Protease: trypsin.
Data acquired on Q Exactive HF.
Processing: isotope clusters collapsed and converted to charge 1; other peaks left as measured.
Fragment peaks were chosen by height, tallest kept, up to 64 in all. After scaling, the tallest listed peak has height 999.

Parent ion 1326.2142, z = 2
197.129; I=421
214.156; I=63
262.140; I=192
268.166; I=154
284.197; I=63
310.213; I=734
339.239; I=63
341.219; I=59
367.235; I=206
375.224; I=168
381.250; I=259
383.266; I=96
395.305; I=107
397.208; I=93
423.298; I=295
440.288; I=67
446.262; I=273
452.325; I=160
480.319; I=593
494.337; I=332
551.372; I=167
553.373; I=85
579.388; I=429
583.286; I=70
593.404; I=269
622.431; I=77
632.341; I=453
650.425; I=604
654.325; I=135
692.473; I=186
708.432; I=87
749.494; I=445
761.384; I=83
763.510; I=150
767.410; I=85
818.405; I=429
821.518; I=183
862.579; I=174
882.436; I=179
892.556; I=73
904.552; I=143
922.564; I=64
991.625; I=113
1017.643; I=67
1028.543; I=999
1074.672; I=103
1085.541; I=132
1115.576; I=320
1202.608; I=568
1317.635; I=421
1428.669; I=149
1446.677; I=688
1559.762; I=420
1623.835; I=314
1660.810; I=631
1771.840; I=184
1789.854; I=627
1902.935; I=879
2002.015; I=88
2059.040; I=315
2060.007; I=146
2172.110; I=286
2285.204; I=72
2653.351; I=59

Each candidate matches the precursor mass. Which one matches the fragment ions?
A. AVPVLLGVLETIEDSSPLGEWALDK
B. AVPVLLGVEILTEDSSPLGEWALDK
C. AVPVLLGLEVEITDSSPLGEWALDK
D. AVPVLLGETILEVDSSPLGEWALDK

Result: A, AVPVLLGVLETIEDSSPLGEWALDK. Matched b and y fragment ions: 27 for A, 24 for B, 23 for C and 19 for D.

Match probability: 0.99
Ion assignments: 262.140 is y2 +DK | 375.224 is y3 +L | 446.262 is y4 +A | 632.341 is y5 +W | 761.384 is y6 +E | 818.405 is y7 +G | 1028.543 is y9 +PL | 1115.576 is y10 +S | 1202.608 is y11 +S | 1317.635 is y12 +D | 1446.677 is y13 +E | 1559.762 is y14 +I | 1660.810 is y15 +T | 1789.854 is y16 +E | 1902.935 is y17 +L | 2002.015 is y18 +V | 2059.040 is y19 +G | 2172.110 is y20 +L | 2285.204 is y21 +L | 268.166 is b3 +AVP | 367.235 is b4 +V | 480.319 is b5 +L | 593.404 is b6 +L | 650.425 is b7 +G | 749.494 is b8 +V | 862.579 is b9 +L | 991.625 is b10 +E | 1428.669 is y13-H2O | 1771.840 is y16-H2O | 339.239 is a4 | 452.325 is a5 | 622.431 is a7 | 197.129 is internal VP | 284.197 is internal LLG | 310.213 is internal PVL | 383.266 is internal VLLG | 397.208 is internal PLGE | 423.298 is internal PVLL | 579.388 is internal PVLLGV | 583.286 is internal PLGEW | 654.325 is internal PLGEWA